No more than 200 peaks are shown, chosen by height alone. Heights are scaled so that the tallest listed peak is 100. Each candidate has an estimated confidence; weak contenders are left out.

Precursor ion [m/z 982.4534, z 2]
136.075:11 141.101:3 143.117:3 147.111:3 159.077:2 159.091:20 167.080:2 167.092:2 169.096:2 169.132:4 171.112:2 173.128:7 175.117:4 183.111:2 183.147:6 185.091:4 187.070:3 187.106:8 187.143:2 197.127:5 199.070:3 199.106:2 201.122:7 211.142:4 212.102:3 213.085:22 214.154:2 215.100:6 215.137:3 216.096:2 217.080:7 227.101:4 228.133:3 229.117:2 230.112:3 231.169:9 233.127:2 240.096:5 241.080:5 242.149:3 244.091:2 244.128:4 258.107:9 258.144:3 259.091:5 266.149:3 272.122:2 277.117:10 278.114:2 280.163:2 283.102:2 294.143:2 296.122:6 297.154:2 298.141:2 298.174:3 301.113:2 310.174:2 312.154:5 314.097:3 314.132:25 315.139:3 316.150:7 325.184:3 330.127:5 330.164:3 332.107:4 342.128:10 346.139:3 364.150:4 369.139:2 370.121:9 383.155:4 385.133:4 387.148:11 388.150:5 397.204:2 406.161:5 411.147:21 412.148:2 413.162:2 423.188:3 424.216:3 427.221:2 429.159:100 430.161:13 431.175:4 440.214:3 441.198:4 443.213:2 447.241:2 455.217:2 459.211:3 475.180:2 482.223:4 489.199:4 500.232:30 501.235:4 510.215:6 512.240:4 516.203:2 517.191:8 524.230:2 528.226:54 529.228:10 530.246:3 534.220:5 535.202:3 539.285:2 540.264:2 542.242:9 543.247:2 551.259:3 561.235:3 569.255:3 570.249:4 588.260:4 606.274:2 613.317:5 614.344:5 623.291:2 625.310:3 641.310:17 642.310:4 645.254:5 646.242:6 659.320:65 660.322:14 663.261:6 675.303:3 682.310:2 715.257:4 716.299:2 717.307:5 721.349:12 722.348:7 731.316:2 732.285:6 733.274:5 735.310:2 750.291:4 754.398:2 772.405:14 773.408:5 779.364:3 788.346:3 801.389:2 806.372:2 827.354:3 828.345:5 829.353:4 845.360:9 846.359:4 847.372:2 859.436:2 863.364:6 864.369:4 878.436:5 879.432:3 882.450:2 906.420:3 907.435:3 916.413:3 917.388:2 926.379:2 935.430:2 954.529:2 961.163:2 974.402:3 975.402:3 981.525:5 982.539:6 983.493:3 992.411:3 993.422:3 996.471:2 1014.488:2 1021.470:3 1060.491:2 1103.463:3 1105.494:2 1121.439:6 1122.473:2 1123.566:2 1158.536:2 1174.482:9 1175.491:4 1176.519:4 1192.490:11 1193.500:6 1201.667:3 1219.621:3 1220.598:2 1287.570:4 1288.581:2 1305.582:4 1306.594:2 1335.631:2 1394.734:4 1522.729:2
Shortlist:
1. QEEFESIEEALPDTDVL: 0.99
Precursor mass error: -1.2 ppm; Explained intensity: 50%; Neutral mass: 1962.892 Da; Cleavage: one end was not made by the enzyme; Order taken from the database: Q1-E2, P12-D13, T14-D15, V16-L17
Fragment annotation: 230.11 = a2; 231.17 = y2; 240.10 = b2-H2O; 241.08 = b2-NH3; 258.11 = b2; 296.12 = internal PDT-H2O; 312.15 = internal ESI-H2O; 314.10 = internal DTD-H2O; 314.13 = internal PDT; 316.15 = internal TDV; 330.13 = internal EEA; 330.16 = internal ESI; 332.11 = internal DTD; 346.14 = internal FES-H2O; 364.15 = internal FES; 369.14 = b3-H2O; 370.12 = b3-NH3; 387.15 = b3; 388.15 = internal EEF-H2O; 397.20 = internal ALPD; 406.16 = internal EEF; 429.16 = internal PDTD; 430.16 = internal PDTD 13C; 431.18 = internal DTDV; 443.21 = internal IEEA; 447.24 = y4; 516.20 = b4-H2O; 517.19 = b4-NH3; 528.23 = internal PDTDV; 529.23 = internal PDTDV 13C; 534.22 = b4; 535.20 = internal EEFE; 641.31 = y6-H2O; 642.31 = y6-H2O 13C; 645.25 = b5-H2O; 659.32 = y6; 660.32 = y6 13C; 663.26 = b5; 732.29 = b6-H2O; 733.27 = b6-NH3; 750.29 = b6; 754.40 = y7-H2O; 772.41 = y7; 773.41 = y7 13C; 845.36 = b7-H2O; 846.36 = b7-H2O 13C; 863.36 = b7; 864.37 = b7 13C; 974.40 = b8-H2O; 975.40 = b8-NH3; 992.41 = b8; 993.42 = b8 13C; 1121.44 = b9; 1174.48 = b10-H2O; 1175.49 = b10-H2O 13C; 1192.49 = b10; 1193.50 = b10 13C; 1287.57 = b11-H2O; 1288.58 = b11-H2O 13C; 1305.58 = b11; 1306.59 = b11 13C

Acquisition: Sample organism: Homo sapiens. Conditions of this sample: strain: HepG2; material: cell lysate; genotype: stable expression of FLAG-tagged CAD; treatment: pull-down with bait FLAG-CAD; extract: anti-FLAG M2 affinity purification, on-bead tryptic digest. Proteins were digested with trypsin. Peptides were fragmented with HCD and the spectra were recorded on Q Exactive.